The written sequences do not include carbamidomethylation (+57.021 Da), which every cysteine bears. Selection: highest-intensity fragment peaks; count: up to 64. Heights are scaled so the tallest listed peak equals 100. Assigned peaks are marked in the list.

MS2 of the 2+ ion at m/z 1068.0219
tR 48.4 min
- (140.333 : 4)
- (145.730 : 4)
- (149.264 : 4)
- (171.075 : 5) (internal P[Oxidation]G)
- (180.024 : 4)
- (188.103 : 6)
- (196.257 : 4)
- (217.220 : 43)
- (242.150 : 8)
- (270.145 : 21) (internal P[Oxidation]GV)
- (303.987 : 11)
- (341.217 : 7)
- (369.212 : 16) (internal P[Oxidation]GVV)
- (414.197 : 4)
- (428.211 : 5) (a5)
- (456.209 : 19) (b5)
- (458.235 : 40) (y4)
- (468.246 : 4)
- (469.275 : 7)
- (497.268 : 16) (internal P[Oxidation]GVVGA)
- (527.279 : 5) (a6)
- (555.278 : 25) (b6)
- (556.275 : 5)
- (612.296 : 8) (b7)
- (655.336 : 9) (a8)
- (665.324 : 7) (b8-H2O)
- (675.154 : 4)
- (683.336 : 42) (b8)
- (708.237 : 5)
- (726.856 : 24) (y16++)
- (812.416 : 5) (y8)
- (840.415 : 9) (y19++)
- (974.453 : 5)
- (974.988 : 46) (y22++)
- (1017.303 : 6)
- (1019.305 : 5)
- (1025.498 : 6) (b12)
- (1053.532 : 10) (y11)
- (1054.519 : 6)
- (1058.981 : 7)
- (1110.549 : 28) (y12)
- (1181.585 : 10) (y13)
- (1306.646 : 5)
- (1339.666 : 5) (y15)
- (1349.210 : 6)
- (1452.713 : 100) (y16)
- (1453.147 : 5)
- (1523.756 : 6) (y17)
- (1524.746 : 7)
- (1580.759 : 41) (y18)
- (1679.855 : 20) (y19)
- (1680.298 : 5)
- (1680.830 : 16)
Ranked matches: {"GEP[Oxidation]GVVGAP[Oxidation]GTAGPSGPSGLPGER": 0.40}
Precursor neutral mass: 2134.029 Da

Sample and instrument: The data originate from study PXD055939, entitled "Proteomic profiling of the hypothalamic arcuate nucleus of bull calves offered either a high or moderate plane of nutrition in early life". The sample is from Bos taurus. Experimental condition: material: hypothalamic arcuate nucleus. Digestion enzyme: trypsin. Fragmentation was carried out by HCD, with Q Exactive HF as the instrument.